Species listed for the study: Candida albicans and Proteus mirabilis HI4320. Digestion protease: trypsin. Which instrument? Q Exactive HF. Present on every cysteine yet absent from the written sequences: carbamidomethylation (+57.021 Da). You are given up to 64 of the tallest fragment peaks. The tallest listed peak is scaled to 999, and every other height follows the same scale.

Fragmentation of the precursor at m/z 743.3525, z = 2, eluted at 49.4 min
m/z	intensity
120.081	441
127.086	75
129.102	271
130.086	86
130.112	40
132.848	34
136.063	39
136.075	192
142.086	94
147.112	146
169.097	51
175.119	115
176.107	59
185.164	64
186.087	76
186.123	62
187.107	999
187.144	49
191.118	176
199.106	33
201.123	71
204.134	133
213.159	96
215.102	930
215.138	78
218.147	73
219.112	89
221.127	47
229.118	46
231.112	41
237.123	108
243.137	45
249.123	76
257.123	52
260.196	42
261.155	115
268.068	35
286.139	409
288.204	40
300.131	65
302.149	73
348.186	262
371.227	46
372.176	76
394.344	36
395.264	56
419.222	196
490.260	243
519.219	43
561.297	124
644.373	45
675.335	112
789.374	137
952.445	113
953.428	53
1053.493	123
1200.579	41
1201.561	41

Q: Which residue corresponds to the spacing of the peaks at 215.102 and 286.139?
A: The step is 71.037; alanine (A) has residue mass 71.037 and matches it.

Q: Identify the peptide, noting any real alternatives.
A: DVAFTYNNAAASGGK
Estimated confidence: firm, 99%

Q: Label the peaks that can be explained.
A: 147.112 (y1), 204.134 (y2), 261.155 (y3), 348.186 (y4), 419.222 (y5), 490.260 (y6), 561.297 (y7), 675.335 (y8), 952.445 (y10), 1053.493 (y11), 215.102 (b2), 286.139 (b3), 129.102 (y1-H2O), 130.086 (y1-NH3), 186.123 (y2-H2O), 187.107 (a2), 186.087 (int NA), 191.118 (int AF-CO), 219.112 (int AF), 221.127 (int FT-CO), 231.112 (int FT-H2O), 249.123 (int FT), 257.123 (int NAA), 300.131 (int NNA), 120.081 (imm(F)), 136.075 (imm(Y))

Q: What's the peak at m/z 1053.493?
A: The peak at m/z 1053.493 comes from y11, that is, the last 11 residues (TYNNAAASGGK), charge 1+.